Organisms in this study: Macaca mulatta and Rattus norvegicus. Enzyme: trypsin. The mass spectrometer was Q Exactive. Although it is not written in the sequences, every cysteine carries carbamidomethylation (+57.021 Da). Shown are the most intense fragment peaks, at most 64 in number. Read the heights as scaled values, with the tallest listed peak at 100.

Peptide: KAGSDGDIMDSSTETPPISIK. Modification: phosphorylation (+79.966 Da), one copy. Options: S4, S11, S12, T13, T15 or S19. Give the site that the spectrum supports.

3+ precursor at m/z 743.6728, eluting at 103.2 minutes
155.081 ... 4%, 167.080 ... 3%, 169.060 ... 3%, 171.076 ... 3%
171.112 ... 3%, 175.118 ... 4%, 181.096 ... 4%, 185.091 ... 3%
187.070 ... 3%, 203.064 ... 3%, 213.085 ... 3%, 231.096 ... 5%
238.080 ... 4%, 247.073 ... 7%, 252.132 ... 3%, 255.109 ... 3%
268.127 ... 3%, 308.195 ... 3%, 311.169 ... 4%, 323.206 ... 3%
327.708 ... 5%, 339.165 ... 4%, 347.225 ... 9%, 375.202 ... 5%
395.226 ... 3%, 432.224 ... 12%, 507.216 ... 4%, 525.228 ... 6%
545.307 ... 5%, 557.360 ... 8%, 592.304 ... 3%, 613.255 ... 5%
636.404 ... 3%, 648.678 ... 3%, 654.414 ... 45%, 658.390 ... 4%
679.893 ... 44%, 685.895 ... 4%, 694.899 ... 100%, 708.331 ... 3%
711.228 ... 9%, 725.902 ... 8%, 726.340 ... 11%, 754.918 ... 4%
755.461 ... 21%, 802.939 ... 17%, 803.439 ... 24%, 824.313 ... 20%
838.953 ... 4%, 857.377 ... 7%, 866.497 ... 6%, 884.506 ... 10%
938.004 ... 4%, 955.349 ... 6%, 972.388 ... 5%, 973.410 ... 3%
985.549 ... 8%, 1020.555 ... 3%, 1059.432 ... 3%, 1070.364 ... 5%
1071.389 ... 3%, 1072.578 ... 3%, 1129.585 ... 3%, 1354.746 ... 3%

The modification resides on S4; written in full, KAGS(ph)DGDIMDSSTETPPISIK. The ions b7 at 711.228, b8 at 824.313 and b9 at 955.349 fit S4 and not S11. b7 at 711.228, b8 at 824.313 and b9 at 955.349 can be explained by S4 but not by S12. The evidence from b7 at 711.228, b8 at 824.313 and y9 at 985.549 fits S4 and not T13.

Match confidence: 99%
Peak annotations: 347.23 y3 | 557.36 y5 | 654.41 y6 | 327.71 y6++ | 755.46 y7 | 884.51 y8 | 985.55 y9 | 1072.58 y10 | 711.23 b7 | 824.31 b8 | 955.35 b9 | 1070.36 b10 | 636.40 y6-H2O | 866.50 y8-H2O | 613.26 b7-H3PO4 | 726.34 b8-H3PO4 | 857.38 b9-H3PO4 | 972.39 b10-H3PO4 | 1059.43 b11-H3PO4 | 308.20 PPI internal | 395.23 PPIS internal